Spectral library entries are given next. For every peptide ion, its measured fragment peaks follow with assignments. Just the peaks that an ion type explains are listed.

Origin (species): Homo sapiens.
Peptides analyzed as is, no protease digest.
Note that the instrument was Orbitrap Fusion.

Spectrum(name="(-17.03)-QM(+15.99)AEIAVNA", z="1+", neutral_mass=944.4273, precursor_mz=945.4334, mz=[195.077,201.087,259.074,314.172,330.111,395.155,431.162,441.141,459.154,544.242,554.228,572.238,643.279], abundance=[0.036,0.200,0.178,0.071,0.469,0.085,0.079,0.055,1.000,0.059,0.090,0.289,0.131], ion=["b2-CH4SO","int(AE)","b2","int(AEI)","b3","b4-CH4SO","a4","b4-H2O","b4","a5","b5-H2O","b5","b6"])
Confidence in the match: 99%

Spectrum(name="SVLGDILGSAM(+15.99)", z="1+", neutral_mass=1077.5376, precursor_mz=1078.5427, mz=[159.112,166.053,171.112,187.107,199.180,227.175,237.090,240.134,258.144,286.139,300.191,306.113,324.122,329.181,363.132,371.228,381.143,385.207,399.224,444.242,454.229,472.239,476.217,494.228,557.328,567.312,585.324,680.395,737.422], abundance=[0.150,0.401,0.062,0.225,0.066,0.179,0.364,0.141,0.115,0.996,0.208,0.112,0.171,0.080,0.325,0.345,0.179,0.149,0.318,0.066,1.000,0.698,0.114,0.449,0.244,0.460,0.322,0.135,0.100], ion=["a2","y1","int(LG)","b2","int(IL-CO)","int(IL)","y2","int(LGS-H2O)","int(LGS)","int(LGD)","b3","y3-H2O","y3","int(LGSA)","y4-H2O","int(ILGS)","y4","int(VLGD)","int(LGDI)","a5","b5-H2O","b5","y5-H2O","y5","a6","b6-H2O","b6","b7-H2O","b8-H2O"])
Confidence in the match: 99%